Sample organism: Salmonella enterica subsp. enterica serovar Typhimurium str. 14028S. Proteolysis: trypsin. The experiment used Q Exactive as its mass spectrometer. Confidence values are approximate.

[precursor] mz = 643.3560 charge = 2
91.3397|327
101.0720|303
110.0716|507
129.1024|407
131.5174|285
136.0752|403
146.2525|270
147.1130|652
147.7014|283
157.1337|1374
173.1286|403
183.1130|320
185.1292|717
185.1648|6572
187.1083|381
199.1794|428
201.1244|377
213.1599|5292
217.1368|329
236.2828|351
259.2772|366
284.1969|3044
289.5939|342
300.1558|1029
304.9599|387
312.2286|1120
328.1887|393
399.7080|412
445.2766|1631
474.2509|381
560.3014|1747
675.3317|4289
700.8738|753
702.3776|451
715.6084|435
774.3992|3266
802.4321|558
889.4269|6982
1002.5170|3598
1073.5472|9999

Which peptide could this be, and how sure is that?
1. VIAIDVN[+0.9840]DGQLK [near certain]

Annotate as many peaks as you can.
{"imm Q": 101.0720, "y1-H2O": 129.1024, "y1": 147.1130, "internal IA-CO": 157.1337, "internal IA": 185.1292, "a2": 185.1648, "b2": 213.1599, "b3": 284.1969, "internal AID": 300.1558, "internal IDV": 328.1887, "y4": 445.2766, "y5": 560.3014, "y6": 675.3317, "y7": 774.3992, "y8": 889.4269, "y9": 1002.5170, "y10": 1073.5472}

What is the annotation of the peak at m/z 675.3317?
Peak at m/z 675.3317, assigned y6: the last 6 residues (NDGQLK), charge 1+.

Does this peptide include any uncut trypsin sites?
Count: 0.

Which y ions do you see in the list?
y1, y4, y5, y6, y7, y8, y9 and y10.